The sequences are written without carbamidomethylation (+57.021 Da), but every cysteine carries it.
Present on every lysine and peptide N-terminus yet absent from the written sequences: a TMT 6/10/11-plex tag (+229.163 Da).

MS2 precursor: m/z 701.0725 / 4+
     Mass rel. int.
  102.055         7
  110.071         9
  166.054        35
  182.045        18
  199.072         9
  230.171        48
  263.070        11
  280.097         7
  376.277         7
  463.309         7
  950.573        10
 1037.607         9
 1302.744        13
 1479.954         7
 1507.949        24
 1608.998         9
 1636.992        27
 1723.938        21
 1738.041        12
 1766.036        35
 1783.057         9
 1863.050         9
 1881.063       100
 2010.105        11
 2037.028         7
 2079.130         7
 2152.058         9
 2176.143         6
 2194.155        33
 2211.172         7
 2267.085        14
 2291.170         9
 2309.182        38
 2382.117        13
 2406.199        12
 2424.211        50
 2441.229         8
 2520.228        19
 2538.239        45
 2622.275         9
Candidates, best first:
  YAKESLKEEDES[Phospho]DDDNM[Oxidation] - firm, 99%
Molecular formula: C105[13C]12H185N23[15N]3O48PS
Calculated mass: 2800.2607 Da
Bonds covered: 9 of 16
Taxon: Homo sapiens
Precursor neutral mass: 2800.261 Da
Fragment ions: {"166.054": "y1", "280.097": "y2", "950.573": "b4", "1037.607": "b5", "1507.949": "b7", "1636.992": "b8", "1766.036": "b9", "1881.063": "b10", "2010.105": "b11", "263.070": "y2-NH3", "1863.050": "b10-H2O", "2079.130": "b12-H3PO4", "2194.155": "b13-H3PO4", "2309.182": "b14-H3PO4", "2424.211": "b15-H3PO4", "2538.239": "b16-H3PO4", "1479.954": "a7", "1608.998": "a8", "1738.041": "a9", "102.055": "imm. E", "230.171": "cleaved tag"}

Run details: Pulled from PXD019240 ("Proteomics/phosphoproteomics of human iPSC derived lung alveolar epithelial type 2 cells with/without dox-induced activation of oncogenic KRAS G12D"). Species sampled: Homo sapiens. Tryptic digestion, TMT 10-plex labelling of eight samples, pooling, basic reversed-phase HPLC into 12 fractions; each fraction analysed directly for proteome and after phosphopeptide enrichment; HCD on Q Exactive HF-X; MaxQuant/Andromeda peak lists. Sample conditions: strain: iPSC line with NKX2-1 GFP and SFTPC tdTomato reporters; material: iPSC-derived alveolar epithelial type 2 cells; genotype: doxycycline-inducible KRAS G12D in AAVS1; extract: phosphopeptide enrichment; tmt mix: doxycycline vs vehicle. Protein cleavage by trypsin. Source instrument: Q Exactive HF-X. Fragment peaks have been charge-reduced to 1+ wherever their charge could be determined.